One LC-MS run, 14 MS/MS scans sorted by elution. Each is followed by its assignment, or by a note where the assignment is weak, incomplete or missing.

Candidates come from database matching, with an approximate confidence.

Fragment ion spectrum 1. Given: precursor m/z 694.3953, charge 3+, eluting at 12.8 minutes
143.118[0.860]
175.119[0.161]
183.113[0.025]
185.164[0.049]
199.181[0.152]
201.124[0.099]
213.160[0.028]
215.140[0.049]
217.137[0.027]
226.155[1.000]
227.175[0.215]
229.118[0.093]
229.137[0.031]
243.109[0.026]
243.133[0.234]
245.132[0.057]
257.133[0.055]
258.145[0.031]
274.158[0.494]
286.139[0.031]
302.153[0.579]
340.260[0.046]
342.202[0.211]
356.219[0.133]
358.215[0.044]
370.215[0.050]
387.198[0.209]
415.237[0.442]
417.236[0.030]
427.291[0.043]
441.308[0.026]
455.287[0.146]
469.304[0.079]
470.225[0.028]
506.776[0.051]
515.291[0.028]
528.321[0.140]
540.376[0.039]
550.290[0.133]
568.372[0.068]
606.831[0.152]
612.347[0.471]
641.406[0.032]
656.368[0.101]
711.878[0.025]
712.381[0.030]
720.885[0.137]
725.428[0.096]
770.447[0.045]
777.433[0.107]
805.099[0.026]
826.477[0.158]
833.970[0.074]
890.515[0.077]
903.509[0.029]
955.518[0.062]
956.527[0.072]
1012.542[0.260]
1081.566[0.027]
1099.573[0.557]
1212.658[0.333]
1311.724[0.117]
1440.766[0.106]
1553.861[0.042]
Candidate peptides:
#1 [Carbamidomethyl]-LMLLLEVISGETLPKPDR: 70%
Observed mass: 2080.164 Da
Fragment ions:
143.118	a1
175.119	y1
183.113	internal IS-18
185.164	internal VI-28
199.181	internal LL-28
201.124	internal IS
213.160	internal VI
215.140	internal TL
217.137	internal ML-28
226.155	internal PK
227.175	internal LL
229.118	internal EV
243.133	internal LE
245.132	internal ML
258.145	internal ISG
274.158	a2
302.153	b2
340.260	internal LLL
342.202	internal LEV
356.219	internal LLE
358.215	internal MLL
387.198	y3
415.237	b3
455.287	internal LLEV
469.304	internal LLLE
506.776	y9^2
515.291	y4
528.321	b4
550.290	y10^2
606.831	y11^2
612.347	y5
641.406	b5
656.368	y12^2
711.878	y13-18^2
712.381	y13-17^2
720.885	y13^2
725.428	y6
770.447	b6
777.433	y14^2
826.477	y7
833.970	y15^2
890.515	y16^2
955.518	y8
956.527	y8 13C
1012.542	y9
1081.566	y10-18
1099.573	y10
1212.658	y11
1311.724	y12
1440.766	y13
1553.861	y14

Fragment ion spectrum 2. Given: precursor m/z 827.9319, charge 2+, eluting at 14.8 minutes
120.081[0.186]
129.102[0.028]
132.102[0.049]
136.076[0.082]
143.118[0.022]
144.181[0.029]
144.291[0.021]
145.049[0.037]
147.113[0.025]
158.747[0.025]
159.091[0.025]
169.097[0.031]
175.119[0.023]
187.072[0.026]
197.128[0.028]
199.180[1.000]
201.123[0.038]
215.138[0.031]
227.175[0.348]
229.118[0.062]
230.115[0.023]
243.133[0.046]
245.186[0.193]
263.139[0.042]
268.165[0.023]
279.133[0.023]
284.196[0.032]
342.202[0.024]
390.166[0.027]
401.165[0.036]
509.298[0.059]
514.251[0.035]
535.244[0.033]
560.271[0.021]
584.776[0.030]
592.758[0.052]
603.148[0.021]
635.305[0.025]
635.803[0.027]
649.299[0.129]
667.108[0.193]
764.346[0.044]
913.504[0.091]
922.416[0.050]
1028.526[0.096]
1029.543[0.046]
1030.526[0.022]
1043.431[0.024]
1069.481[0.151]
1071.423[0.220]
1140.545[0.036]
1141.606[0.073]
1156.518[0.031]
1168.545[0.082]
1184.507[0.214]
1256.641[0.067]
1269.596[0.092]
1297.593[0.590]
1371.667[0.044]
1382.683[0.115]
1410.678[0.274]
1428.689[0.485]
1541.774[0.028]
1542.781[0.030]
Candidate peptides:
#1 IIGDDLDSAFVELIL plus a sodium ion in place of a proton (+21.982 Da), site not determined: 90%
Protein match: Tropomyosin (P31816)
Location: 269-283
Observed mass: 1653.849 Da
Fragment ions:
120.081	immonium F
132.102	y1
199.180	a2
201.123	internal DL-28
215.138	internal EL-28
227.175	b2
229.118	internal DL
243.133	internal EL
245.186	y2
284.196	b3
342.202	internal VEL
401.165	internal IGDD
514.251	b5
764.346	b7
922.416	b9
1028.526	y9
1069.481	b10
1141.606	y10
1168.545	b11
1256.641	y11
1269.596	a12
1297.593	b12
1371.667	y12
1382.683	a13
1410.678	b13
1428.689	y13
1541.774	y14
1542.781	y14 13C

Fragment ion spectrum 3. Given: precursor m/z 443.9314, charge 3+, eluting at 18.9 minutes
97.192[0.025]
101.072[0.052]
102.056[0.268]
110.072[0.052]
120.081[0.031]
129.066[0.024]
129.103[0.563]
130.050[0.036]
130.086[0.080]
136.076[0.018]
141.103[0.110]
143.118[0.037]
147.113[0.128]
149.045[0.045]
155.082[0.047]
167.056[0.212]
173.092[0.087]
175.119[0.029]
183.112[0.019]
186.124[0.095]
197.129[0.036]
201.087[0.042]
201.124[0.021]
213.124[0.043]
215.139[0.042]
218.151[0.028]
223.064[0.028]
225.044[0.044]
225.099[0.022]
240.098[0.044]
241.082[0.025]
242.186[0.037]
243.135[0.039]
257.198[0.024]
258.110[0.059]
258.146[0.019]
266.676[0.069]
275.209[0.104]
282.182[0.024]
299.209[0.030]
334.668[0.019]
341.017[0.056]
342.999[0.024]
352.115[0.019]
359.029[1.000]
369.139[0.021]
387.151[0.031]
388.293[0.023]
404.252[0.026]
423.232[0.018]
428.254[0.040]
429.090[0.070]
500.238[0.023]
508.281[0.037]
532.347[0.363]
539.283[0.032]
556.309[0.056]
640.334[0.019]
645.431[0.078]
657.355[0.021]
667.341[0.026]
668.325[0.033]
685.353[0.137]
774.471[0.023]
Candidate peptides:
#1 [Carbamidomethyl]-KLEQEISGLKK: 75%
Observed mass: 1328.772 Da
Fragment ions:
101.072	immonium Q
102.056	immonium E
129.103	y1-18
130.086	y1-17
141.103	b2-18^2
147.113	y1
186.124	b1
257.198	y2-18
258.146	internal ISG
266.676	y5^2
275.209	y2
282.182	b2-17
299.209	b2
334.668	b5-17^2
369.139	internal EQE-18
387.151	internal EQE
388.293	y3
428.254	b3
500.238	internal LEQE
532.347	y5
539.283	b4-17
556.309	b4
645.431	y6
657.355	a5
667.341	b5-18
668.325	b5-17
685.353	b5
774.471	y7

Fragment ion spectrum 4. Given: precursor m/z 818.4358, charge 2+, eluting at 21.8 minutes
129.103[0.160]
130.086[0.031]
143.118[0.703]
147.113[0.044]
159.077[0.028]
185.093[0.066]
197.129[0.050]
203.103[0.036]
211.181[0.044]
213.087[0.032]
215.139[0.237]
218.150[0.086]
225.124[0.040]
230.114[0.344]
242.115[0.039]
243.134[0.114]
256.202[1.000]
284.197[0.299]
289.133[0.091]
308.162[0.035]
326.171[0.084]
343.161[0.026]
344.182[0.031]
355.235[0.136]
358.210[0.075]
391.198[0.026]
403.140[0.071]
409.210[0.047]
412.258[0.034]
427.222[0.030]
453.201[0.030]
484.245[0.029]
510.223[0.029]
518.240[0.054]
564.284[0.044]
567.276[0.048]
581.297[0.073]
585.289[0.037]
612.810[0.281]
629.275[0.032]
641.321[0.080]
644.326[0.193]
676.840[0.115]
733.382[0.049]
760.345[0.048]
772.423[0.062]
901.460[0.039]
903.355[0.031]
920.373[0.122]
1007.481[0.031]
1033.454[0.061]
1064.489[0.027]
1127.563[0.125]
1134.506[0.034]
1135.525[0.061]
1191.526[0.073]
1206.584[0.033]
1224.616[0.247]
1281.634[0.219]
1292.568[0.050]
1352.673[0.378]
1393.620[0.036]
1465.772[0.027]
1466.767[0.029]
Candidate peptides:
#1 [Carbamidomethyl]-LIAGPPEEKPAEEAK: 80%
Observed mass: 1634.857 Da
Fragment ions:
129.103	y1-18
130.086	y1-17
143.118	a1
147.113	y1
218.150	y2
256.202	a2
284.197	b2
355.235	b3
412.258	b4
453.201	internal PPEE
484.245	internal PEEK
564.284	y10^2
581.297	internal PPEEK
612.810	y11^2
641.321	y12^2
644.326	y6
676.840	y13^2
733.382	y14^2
772.423	y7
901.460	y8
1127.563	y10
1224.616	y11
1281.634	y12
1352.673	y13

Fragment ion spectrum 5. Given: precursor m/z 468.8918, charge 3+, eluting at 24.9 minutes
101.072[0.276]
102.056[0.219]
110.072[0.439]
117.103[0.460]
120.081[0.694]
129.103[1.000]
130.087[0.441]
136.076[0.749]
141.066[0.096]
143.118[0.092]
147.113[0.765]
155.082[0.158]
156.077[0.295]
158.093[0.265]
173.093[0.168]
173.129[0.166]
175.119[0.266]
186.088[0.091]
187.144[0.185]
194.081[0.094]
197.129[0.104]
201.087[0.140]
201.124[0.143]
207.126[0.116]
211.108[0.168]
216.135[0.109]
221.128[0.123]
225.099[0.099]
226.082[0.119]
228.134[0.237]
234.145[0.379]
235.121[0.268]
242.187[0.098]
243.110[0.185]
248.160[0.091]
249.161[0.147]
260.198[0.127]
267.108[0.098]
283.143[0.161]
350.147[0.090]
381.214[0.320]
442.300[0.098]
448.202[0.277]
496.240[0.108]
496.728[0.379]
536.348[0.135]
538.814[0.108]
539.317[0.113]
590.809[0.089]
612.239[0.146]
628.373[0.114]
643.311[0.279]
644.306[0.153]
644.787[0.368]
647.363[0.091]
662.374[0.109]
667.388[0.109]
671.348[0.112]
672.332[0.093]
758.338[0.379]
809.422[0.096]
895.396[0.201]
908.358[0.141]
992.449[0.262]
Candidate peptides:
#1 VQNAPHN[Deamidated]FDFSK: 99%
Calculated mass: 1403.6470 Da
Matched intensity: 59%
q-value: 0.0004
Protein match: Vitellogenin A (VgA, A0A1L5LBJ0)
Location: 1316-1327
Observed mass: 1403.654 Da
Fragment ions:
101.072	immonium Q
110.072	immonium H
120.081	immonium F
129.103	y1-18
130.087	y1-17
147.113	y1
158.093	internal NA-28
186.088	internal NA
207.126	internal PH-28
211.108	b2-17
216.135	y2-18
228.134	b2
234.145	y2
235.121	internal PH
243.110	internal QN
283.143	internal NAP
350.147	internal PHN[Deamidated]
381.214	y3
448.202	y7^2
496.240	y4
496.728	y8^2
612.239	internal PHN[Deamidated]FD
643.311	y5
644.787	y11-17^2
758.338	y6
895.396	y7
992.449	y8

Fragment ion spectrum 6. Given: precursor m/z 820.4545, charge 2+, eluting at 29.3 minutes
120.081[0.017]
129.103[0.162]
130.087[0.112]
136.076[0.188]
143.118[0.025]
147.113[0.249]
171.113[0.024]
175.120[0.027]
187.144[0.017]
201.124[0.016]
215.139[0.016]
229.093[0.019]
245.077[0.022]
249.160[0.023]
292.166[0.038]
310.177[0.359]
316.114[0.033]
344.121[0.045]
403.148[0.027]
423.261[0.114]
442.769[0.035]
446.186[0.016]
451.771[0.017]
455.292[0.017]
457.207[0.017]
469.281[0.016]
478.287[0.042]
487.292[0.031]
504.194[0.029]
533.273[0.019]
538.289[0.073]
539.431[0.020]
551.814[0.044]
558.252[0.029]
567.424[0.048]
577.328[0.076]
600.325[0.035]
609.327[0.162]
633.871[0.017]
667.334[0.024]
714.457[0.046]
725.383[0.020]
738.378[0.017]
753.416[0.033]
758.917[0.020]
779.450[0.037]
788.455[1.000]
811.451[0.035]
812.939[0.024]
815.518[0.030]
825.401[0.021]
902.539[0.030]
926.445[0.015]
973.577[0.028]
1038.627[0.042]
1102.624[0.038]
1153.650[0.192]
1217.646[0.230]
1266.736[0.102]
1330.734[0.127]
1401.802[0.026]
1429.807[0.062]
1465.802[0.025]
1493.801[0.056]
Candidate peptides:
#1 VAK[Trimethyl]LLM[Oxidation]TSAEDLYK: 85%
Calculated mass: 1638.8902 Da
Matched intensity: 85%
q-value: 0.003
Protein match: Myosin heavy chain isoform L (Mhc, A0A1B1NJ80)
Location: 386-399
Observed mass: 1638.894 Da
Fragment ions:
129.103	y1-18
130.087	y1-17
136.076	immonium Y
143.118	a2
147.113	y1
171.113	b2
245.077	internal ED
292.166	y2-18
310.177	y2
316.114	internal AED
403.148	internal SAED
423.261	y3
442.769	b8-18^2
451.771	b8^2
478.287	b9-18^2
487.292	b9^2
538.289	y4
539.431	a5
551.814	b10^2
567.424	b5
600.325	b11-18^2
609.327	b11^2
667.334	y5
714.457	b6
788.455	prec-64^2
811.451	prec-18^2
825.401	y7
902.539	b8
926.445	y8
973.577	b9
1038.627	b10-64
1102.624	b10
1153.650	b11-64
1217.646	b11
1266.736	b12-64
1330.734	b12
1465.802	a13
1493.801	b13

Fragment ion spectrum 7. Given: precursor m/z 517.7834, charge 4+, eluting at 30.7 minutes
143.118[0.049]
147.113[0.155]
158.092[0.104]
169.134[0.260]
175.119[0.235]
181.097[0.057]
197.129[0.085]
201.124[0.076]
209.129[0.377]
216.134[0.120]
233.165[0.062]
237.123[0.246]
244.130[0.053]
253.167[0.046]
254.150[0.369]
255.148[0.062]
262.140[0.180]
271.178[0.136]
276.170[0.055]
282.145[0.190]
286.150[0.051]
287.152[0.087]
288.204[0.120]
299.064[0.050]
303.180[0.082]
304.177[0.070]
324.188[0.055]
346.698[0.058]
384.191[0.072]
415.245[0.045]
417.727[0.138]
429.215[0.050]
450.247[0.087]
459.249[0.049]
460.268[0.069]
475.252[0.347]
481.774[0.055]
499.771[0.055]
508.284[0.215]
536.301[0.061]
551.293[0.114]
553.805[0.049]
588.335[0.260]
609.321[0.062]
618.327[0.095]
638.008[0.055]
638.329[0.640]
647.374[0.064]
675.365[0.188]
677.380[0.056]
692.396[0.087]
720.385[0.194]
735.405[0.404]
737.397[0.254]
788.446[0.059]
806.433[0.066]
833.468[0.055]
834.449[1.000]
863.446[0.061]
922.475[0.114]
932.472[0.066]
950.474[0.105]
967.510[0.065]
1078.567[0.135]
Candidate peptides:
#1 [Carbamidomethyl]-VFRPYLEGSKPVSTFQR: 65%
Observed mass: 2067.104 Da
Fragment ions:
158.092	y1-17
175.119	y1
276.170	a2
286.150	b2-18
303.180	y2
417.727	y7^2
450.247	y3
460.268	b3
481.774	y8^2
551.293	y4
553.805	y10^2
609.321	b10-17^2
618.327	y11^2
638.008	y16^3
638.329	y5
720.385	b5
737.397	y6
833.468	b6
834.449	y7

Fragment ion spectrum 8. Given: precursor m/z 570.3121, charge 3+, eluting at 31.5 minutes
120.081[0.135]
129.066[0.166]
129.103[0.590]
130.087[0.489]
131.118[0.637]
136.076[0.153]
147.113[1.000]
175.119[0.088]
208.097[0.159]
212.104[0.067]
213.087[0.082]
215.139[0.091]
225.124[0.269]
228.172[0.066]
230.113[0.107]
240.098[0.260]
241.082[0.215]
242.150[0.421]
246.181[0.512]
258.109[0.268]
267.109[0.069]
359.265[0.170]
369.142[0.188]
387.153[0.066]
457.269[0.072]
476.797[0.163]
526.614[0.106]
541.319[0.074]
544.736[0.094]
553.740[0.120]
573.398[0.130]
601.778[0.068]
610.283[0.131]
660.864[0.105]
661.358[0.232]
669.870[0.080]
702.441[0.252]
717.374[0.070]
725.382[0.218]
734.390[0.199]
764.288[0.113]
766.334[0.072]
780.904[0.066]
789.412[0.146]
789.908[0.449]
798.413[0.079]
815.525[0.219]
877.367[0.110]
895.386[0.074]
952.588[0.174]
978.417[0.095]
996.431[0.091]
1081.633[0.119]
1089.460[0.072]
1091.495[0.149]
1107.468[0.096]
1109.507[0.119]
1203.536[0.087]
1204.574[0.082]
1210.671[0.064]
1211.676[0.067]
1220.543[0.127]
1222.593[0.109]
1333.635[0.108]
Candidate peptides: no confident match
Observed mass: 1707.914 Da

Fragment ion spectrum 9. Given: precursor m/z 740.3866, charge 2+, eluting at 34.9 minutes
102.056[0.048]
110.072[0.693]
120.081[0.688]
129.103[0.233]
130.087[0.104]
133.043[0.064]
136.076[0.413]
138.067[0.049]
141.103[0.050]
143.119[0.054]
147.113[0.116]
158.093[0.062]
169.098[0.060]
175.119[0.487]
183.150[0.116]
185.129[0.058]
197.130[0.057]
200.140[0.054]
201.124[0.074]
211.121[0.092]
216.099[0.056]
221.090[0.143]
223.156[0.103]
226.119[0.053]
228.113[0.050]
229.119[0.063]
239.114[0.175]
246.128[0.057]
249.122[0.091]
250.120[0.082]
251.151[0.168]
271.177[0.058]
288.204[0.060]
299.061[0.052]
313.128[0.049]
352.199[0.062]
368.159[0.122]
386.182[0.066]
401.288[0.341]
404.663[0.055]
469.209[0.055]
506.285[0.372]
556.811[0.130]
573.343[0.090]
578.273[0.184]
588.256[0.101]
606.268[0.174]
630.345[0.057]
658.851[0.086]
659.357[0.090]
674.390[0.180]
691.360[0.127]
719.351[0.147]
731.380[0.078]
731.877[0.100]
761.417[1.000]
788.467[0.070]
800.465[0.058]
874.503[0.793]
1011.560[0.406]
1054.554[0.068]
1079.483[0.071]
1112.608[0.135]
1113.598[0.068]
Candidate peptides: not identified
Observed mass: 1478.759 Da

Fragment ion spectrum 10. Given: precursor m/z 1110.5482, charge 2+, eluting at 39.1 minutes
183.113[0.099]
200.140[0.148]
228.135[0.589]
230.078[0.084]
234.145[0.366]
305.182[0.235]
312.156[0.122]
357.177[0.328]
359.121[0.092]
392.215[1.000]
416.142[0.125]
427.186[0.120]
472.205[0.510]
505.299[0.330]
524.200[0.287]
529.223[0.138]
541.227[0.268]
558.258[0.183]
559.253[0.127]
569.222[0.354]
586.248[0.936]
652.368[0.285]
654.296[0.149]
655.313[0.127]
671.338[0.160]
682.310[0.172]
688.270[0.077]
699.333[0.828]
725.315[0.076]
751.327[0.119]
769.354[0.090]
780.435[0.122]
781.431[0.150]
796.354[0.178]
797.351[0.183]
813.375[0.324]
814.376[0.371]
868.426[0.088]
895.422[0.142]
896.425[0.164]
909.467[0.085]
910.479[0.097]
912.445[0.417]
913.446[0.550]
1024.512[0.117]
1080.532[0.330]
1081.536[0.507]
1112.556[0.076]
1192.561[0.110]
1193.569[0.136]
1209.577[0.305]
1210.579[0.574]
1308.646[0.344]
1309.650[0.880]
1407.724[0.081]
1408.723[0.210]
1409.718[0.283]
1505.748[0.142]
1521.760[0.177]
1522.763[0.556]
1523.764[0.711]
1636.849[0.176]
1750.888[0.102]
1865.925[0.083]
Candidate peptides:
#1 [Carbamidomethyl]-LGEDNINVVEGNEQFISASK: 55%
Observed mass: 2219.082 Da
Fragment ions:
200.140	a2
228.135	b2
230.078	internal DN
234.145	y2
305.182	y3
357.177	b3
359.121	internal EDN
392.215	y4
416.142	internal GEDN
472.205	b4
505.299	y5
569.222	b5-17
586.248	b5
652.368	y6
671.338	a6
682.310	b6-17
699.333	b6
796.354	b7-17
797.351	b7-17 13C
813.375	b7
895.422	b8-17
909.467	y8
912.445	b8
1080.532	y10
1192.561	y11-17
1193.569	y11-17 13C
1209.577	y11
1308.646	y12
1407.724	y13
1521.760	y14

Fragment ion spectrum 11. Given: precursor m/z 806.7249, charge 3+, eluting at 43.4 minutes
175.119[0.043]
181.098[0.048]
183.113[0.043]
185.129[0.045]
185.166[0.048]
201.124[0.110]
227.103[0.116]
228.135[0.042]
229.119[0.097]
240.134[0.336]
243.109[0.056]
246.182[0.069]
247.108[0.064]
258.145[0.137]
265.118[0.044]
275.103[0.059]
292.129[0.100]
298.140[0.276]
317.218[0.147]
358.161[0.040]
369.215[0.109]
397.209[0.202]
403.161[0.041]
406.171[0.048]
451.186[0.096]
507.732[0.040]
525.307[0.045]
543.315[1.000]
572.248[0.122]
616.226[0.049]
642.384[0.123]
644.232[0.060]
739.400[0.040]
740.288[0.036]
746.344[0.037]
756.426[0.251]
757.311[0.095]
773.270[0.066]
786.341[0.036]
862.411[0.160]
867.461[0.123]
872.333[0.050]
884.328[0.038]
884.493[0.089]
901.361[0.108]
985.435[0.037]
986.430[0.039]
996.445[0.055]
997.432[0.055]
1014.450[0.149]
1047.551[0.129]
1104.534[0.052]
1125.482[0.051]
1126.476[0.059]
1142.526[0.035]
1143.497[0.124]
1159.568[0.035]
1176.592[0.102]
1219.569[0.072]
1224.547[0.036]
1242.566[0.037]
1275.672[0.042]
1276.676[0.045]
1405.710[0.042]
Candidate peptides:
#1 ASVLNNYDLEVEYQNVPEAVK plus an aluminium ion in place of three protons (+23.958 Da), site not determined: 90%
Protein match: Vitellogenin B (A0A4Y5R7W2)
Location: 939-959
Observed mass: 2417.153 Da
Fragment ions:
201.124	internal EV-28
227.103	internal PE
228.135	internal LN
229.119	internal EV
240.134	b3-18
243.109	internal QN
246.182	y2
258.145	b3
292.129	internal YQ
298.140	internal PEA
317.218	y3
358.161	internal EVE
397.209	internal VPEA
406.171	internal YQN
525.307	y5-18
543.315	y5
642.384	y6
739.400	y7-17
756.426	y7
867.461	y8-17
884.493	y8
901.361	b8
996.445	b9-18
997.432	b9-17
1014.450	b9
1047.551	y9
1125.482	b10-18
1126.476	b10-17
1143.497	b10
1159.568	y10-17
1176.592	y10
1224.547	b11-18
1242.566	b11
1275.672	y11
1276.676	y11 13C

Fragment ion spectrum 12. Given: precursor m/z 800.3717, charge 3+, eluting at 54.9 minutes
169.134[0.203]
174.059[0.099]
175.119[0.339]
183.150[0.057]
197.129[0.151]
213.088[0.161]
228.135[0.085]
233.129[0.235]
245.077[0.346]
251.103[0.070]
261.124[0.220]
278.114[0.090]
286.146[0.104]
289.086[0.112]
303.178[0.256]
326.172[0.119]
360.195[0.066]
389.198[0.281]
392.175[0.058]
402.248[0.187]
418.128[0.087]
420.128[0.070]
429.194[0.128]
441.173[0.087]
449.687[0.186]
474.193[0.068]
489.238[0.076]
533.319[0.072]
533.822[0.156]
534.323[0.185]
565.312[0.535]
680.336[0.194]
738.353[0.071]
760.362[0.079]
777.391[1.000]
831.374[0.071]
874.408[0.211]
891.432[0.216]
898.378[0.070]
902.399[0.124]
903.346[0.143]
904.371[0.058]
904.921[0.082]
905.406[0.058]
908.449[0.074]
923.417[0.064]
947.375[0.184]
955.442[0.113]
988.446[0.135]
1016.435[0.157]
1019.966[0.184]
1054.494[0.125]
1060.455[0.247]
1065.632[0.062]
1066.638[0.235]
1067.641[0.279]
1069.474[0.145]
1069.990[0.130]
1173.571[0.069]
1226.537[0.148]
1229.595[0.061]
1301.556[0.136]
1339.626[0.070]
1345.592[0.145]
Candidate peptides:
#1 YPVETFADLLGDYNPDYVQR with an aluminium ion in place of three protons (+23.958 Da) (unlocalised): 90%
Protein match: Vitellogenin A (VgA, A0A1L5LBJ0)
Location: 90-109
Observed mass: 2398.093 Da
Fragment ions:
169.134	internal PV-28
175.119	y1
197.129	internal PV
213.088	internal PD
228.135	internal VQ
233.129	a2
261.124	b2
278.114	internal YN
303.178	y2
326.172	internal PVE
360.195	b3
389.198	y6^2
402.248	y3
489.238	b4
565.312	y4
680.336	y5
760.362	y6-17
777.391	y6
874.408	y7-17
891.432	y7
905.406	y15^2
947.375	b8
1054.494	y8
1060.455	b9
1069.990	y18^2
1226.537	y10
1339.626	y11
1345.592	b12

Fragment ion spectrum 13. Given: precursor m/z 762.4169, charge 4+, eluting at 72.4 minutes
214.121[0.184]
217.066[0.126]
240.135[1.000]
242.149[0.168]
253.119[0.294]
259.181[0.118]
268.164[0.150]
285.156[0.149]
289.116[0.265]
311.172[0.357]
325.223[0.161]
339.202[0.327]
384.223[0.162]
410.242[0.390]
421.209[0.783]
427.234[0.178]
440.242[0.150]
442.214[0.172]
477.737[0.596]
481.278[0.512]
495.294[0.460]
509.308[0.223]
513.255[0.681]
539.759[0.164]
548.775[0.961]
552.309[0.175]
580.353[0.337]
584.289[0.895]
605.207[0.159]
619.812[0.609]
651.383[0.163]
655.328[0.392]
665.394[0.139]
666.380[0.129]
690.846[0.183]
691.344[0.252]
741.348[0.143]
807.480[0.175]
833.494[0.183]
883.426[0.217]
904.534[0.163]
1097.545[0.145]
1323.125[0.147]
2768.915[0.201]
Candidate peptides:
#1 AAPAVVAAAPAVRTATLTTVVN[Deamidated]NPGHAVSYR: 30%
#2 AAPAVVAAAPAVRTATLTTVVNN[Deamidated]PGHAVSYR: 20%
#3 AAPAVVAAAPAVRTATLTTVVNNPGHAVSYR selected as M+1: 10%
Observed mass: 3045.638 Da
Fragment ions, assuming the first:
240.135	b3
311.172	b4
410.242	b5
509.308	b6
580.353	b7
651.383	b8

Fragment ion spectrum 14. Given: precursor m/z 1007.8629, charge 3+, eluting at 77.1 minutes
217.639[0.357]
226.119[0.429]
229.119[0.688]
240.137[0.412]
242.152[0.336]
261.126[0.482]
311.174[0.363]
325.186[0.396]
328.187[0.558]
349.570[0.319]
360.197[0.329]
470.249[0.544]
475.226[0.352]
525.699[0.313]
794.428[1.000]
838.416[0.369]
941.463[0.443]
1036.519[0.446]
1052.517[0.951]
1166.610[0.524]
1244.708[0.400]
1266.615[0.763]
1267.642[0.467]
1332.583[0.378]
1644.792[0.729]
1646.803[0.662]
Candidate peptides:
#1 DLVM[Oxidation]LLFETALLSSGFTLEEPQVHASR selected as M+2: 90%
Calculated mass: 3018.5372 Da
Matched intensity: 43%
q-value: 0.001
Protein match: Heat shock protein 83 (Q6SXP5)
Location: 647-673
Observed mass: 3020.567 Da (M+2 peak)
Fragment ions:
229.119	b2
325.186	internal PQV
328.187	b3
360.197	internal LVM[Oxidation]
470.249	y4
475.226	b4
794.428	y7
1052.517	y9
1644.792	y15

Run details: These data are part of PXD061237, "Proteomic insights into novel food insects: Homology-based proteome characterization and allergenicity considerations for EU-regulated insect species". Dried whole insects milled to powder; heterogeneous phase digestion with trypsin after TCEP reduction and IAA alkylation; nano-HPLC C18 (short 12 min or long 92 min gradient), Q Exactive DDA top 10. Conditions of this sample: material: dried whole insect powder. Digestion of the proteins employed trypsin. MS/MS acquired on Q Exactive HF.